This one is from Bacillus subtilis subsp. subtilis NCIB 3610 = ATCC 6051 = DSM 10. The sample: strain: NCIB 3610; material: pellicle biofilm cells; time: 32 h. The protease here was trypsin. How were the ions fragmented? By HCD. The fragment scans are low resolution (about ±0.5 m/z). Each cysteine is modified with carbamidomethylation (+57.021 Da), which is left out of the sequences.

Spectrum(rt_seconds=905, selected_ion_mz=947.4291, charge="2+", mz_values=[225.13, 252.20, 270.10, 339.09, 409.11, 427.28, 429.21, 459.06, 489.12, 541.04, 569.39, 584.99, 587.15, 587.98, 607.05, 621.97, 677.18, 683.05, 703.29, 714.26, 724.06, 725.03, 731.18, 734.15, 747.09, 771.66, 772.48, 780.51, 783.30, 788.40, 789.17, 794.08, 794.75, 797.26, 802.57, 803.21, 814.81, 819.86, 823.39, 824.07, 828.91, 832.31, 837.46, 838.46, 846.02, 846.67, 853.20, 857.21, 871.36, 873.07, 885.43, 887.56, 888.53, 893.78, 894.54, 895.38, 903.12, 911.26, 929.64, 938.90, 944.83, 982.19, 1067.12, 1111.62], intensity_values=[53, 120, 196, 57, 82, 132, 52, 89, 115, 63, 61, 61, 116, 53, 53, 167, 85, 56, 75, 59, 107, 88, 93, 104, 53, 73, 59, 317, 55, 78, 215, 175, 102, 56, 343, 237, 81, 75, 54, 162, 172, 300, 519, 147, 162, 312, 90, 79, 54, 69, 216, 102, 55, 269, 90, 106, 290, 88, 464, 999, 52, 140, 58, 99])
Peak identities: [(427.28, "y4"), (541.04, "y5 +N"), (783.30, "y7 +NQ"), (459.06, "b4"), (587.15, "b5 +Q"), (724.06, "b6 +H"), (853.20, "b7 +E"), (982.19, "b8 +E"), (677.18, "b11++ +ENQ"), (802.57, "b13++ +NH"), (846.67, "b14++ +S"), (409.11, "y4-H2O"), (587.98, "b5 isotope")]
ID: RSSQQHEEENQNHSIA
Probability correct: 99%
Mods: none
Molecular formula: C74H116N28O31
Calculated monoisotopic mass: 1892.8361 Da
Error: +4.0 ppm
Backbone bonds with an ion: 10 of 15
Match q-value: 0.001
From protein: Sporulation protein YhaL (yhaL, O07520)
Position in protein: 55-70
Observed mass: 1892.844 Da